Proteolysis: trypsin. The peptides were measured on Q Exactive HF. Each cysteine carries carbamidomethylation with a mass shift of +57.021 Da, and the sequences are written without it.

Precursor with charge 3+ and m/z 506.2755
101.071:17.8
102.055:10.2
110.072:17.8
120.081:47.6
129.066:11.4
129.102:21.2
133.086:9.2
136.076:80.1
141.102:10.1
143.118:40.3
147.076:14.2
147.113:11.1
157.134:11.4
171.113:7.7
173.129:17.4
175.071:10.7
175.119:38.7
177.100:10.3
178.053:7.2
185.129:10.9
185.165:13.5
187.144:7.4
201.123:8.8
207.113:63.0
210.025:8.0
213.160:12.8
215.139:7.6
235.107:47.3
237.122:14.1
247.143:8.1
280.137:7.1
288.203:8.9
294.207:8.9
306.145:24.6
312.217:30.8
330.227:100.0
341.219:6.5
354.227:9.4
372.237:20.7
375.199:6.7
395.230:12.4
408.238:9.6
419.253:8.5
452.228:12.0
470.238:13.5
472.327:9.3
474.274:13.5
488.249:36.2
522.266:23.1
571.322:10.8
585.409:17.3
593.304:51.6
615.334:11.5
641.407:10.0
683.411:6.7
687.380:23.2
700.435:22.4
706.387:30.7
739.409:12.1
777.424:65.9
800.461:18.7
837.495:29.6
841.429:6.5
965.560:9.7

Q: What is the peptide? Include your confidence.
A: SSITYQHDLALLR, 0.99

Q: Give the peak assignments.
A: 175.119 y1, 288.203 y2, 472.327 y4, 585.409 y5, 700.435 y6, 837.495 y7, 419.253 y7^2+, 965.560 y8, 615.334 y10^2+, 175.071 b2, 683.411 y6-NH3, 474.274 y8-H2O^2+, 706.387 y12-H2O^2+, 147.076 a2, 101.071 immonium Q, 110.072 immonium H, 136.076 immonium Y